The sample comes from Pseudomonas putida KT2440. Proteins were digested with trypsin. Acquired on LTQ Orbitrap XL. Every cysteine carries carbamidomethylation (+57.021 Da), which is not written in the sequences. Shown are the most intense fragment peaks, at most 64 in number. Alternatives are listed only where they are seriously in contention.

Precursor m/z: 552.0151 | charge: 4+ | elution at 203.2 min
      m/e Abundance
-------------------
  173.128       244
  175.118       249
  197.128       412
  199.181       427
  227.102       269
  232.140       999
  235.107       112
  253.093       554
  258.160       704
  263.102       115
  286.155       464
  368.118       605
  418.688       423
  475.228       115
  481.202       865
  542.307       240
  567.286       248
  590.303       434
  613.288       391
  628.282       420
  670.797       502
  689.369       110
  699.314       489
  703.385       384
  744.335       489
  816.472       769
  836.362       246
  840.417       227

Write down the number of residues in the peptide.
Number of residues: 19.

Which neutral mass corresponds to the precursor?
2204.031 Da. Working: subtract the proton mass 1.00728 from the m/z, then multiply by 4.

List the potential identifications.
QLEFSLFDFELHASHGDGR (99%)

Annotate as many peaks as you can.
175.118 y(1); 232.140 y(2); 418.688 y(8)(2+); 475.228 y(9)(2+); 613.288 y(11)(2+); 628.282 y(6); 670.797 y(12)(2+); 699.314 y(7); 744.335 y(13)(2+); 836.362 y(8)

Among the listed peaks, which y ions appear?
y1, y2, y6, y7, y8, y9, y11, y12 and y13.